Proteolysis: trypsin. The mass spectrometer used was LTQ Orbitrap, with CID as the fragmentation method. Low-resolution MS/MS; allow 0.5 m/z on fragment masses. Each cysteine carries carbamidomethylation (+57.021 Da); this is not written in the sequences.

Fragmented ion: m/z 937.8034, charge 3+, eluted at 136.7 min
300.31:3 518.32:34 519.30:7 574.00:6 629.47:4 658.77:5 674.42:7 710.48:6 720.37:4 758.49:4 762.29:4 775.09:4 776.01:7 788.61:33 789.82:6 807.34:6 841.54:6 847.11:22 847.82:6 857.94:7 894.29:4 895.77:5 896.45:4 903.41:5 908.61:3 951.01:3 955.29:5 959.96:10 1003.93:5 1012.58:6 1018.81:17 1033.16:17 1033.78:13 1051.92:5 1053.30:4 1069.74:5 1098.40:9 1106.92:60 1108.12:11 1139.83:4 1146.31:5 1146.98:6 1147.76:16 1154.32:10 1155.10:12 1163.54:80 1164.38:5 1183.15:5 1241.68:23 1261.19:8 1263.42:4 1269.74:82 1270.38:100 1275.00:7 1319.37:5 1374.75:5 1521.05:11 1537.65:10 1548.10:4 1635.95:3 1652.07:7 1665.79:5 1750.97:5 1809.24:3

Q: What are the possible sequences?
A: CIGGVIFFHETLYQKDDNGVPFVR (prob. 99%)

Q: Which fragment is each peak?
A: 518.32 [y4] | 674.42 [y6] | 788.61 [y7] | 903.41 [y8] | 1018.81 [y9] | 574.00 [y10^2] | 1652.07 [y14] | 959.96 [y16^2] | 1033.16 [y17^2] | 1106.92 [y18^2] | 1163.54 [y19^2] | 1374.75 [b12] | 1537.65 [b13] | 1665.79 [b14] | 955.29 [b16^2] | 1012.58 [b17^2] | 1069.74 [b18^2] | 1147.76 [b20^2] | 1319.37 [b23^2] | 710.48 [y12-H2O^2] | 1154.32 [y19-H2O^2] | 847.11 [y22^3 or b22^3] | 1098.40 [b19^2 or y18-NH3^2] | 1269.74 [y22^2 or b22^2] | 519.30 [y4 iso1]

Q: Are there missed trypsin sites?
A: Missed cleavages: 1; C-terminal to K15.